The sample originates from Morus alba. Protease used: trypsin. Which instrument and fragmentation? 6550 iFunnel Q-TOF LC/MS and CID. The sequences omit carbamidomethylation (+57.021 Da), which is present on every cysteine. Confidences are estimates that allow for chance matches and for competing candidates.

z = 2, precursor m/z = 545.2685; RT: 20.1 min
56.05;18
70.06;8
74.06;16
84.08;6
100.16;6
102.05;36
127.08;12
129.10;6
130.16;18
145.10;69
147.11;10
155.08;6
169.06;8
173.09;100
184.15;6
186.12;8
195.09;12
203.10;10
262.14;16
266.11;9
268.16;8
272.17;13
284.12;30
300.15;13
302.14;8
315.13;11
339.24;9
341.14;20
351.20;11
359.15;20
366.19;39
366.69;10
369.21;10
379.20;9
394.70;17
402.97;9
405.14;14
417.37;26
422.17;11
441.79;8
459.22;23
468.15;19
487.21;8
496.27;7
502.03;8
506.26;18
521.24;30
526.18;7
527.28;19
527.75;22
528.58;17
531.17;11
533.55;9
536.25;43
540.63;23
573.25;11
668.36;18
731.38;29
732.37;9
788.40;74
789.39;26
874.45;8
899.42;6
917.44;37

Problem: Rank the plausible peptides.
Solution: ATEGPIVCDK - 0.99

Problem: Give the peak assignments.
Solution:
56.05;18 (unassigned)
70.06;8 (immonium P)
74.06;16 (unassigned)
84.08;6 (unassigned)
100.16;6 (unassigned)
102.05;36 (immonium E)
127.08;12 (unassigned)
129.10;6 (y1-H2O)
130.16;18 (unassigned)
145.10;69 (a2)
147.11;10 (unassigned)
155.08;6 (unassigned)
169.06;8 (unassigned)
173.09;100 (b2)
184.15;6 (unassigned)
186.12;8 (unassigned)
195.09;12 (unassigned)
203.10;10 (unassigned)
262.14;16 (y2)
266.11;9 (unassigned)
268.16;8 (int. GPI)
272.17;13 (unassigned)
284.12;30 (b3-H2O)
300.15;13 (unassigned)
302.14;8 (b3)
315.13;11 (unassigned)
339.24;9 (unassigned)
341.14;20 (b4-H2O)
351.20;11 (unassigned)
359.15;20 (b4)
366.19;39 (y6++)
366.69;10 (unassigned)
369.21;10 (unassigned)
379.20;9 (unassigned)
394.70;17 (y7++)
402.97;9 (unassigned)
405.14;14 (y3-NH3)
417.37;26 (unassigned)
422.17;11 (y3)
441.79;8 (unassigned)
459.22;23 (y8++)
468.15;19 (unassigned)
487.21;8 (unassigned)
496.27;7 (unassigned)
502.03;8 (unassigned)
506.26;18 (unassigned)
521.24;30 (y4)
526.18;7 (unassigned)
527.28;19 (unassigned)
527.75;22 (unassigned)
528.58;17 (unassigned)
531.17;11 (unassigned)
533.55;9 (unassigned)
536.25;43 (precursor-H2O++)
540.63;23 (unassigned)
573.25;11 (unassigned)
668.36;18 (b7)
731.38;29 (y6)
732.37;9 (unassigned)
788.40;74 (y7)
789.39;26 (unassigned)
874.45;8 (unassigned)
899.42;6 (y8-H2O)
917.44;37 (y8)